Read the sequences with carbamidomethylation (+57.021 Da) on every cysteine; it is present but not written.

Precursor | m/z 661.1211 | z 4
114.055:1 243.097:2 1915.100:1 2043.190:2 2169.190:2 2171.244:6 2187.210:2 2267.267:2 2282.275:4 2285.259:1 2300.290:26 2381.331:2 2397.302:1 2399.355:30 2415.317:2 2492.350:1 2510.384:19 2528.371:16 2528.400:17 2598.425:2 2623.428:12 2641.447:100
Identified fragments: 1915.100 [y15] | 2043.190 [y16 +K] | 2171.244 [y17 +Q] | 2300.290 [y18 +E] | 2399.355 [y19 +V] | 2528.400 [y20 +E] | 114.055 [b1 +[Acetyl]-A] | 243.097 [b2 +E] | 2282.275 [y18-H2O] | 2381.331 [y19-H2O] | 2492.350 [b20-H2O] | 2641.447 [precursor]
Likeliest peptide: [Acetyl]-AEVEQKKKRTFRKFTYRGVDL
Match probability: 90%
Mods: acetylation on the N-terminus
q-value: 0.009
Residues the ladder does not order: K7-L21

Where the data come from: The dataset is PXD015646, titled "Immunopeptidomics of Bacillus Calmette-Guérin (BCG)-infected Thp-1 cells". Recorded for this sample: organism: Homo sapiens infected with Mycobacterium bovis BCG; strain: THP-1; material: macrophage-like cells (PMA-differentiated); treatment: infection with BCG-GFP; extract: HLA class I-bound peptides (W6/32 immunoprecipitation); fraction: pooled odd HPLC fractions. Take into account that no protease digestion was applied to these peptides. Recorded on Orbitrap Fusion Lumos.